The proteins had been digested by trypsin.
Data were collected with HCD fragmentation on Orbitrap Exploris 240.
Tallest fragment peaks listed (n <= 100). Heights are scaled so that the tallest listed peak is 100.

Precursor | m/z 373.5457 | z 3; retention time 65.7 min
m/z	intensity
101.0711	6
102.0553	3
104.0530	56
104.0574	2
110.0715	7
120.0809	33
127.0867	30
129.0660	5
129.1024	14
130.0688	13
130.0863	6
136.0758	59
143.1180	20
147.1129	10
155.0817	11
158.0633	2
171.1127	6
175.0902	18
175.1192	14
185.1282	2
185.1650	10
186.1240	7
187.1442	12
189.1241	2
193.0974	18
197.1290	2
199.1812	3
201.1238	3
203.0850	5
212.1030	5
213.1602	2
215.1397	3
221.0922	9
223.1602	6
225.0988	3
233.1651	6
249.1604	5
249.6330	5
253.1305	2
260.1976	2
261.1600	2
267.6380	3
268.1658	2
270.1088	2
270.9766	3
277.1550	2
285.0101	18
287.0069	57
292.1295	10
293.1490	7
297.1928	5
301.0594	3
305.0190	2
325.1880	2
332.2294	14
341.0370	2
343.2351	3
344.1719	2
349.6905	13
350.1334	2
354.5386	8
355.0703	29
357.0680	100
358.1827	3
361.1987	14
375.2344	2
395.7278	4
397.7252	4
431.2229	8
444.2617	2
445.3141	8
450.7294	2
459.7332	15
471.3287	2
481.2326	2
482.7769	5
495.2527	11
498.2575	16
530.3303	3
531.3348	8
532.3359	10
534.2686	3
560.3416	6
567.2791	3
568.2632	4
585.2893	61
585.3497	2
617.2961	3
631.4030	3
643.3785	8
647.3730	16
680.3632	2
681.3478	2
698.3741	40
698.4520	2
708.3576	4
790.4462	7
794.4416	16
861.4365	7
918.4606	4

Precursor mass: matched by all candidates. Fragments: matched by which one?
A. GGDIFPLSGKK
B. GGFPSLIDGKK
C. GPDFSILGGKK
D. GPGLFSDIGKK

D - GPGLFSDIGKK.

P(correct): 99%
Fragment matches: F immonium 120.0809, a2 127.0867, y1-H2O 129.1024, y1-NH3 130.0863, y1 147.1129, b2 155.0817, b3 212.1030, y4²⁺ 223.1602, a4 297.1928, b4 325.1880, y3 332.2294, y10³⁺ 354.5386, y7²⁺ 397.7252, y4 445.3141, y9²⁺ 482.7769, y5 560.3416, y6 647.3730, y7 794.4416
Another precursor seems to contribute: MAGYLSHWR (3+), giving y1 175.1192, b2 203.0850, y2 361.1987, y3 498.2575, y4 585.2893, y5 698.3741, y6 861.4365, y7 918.4606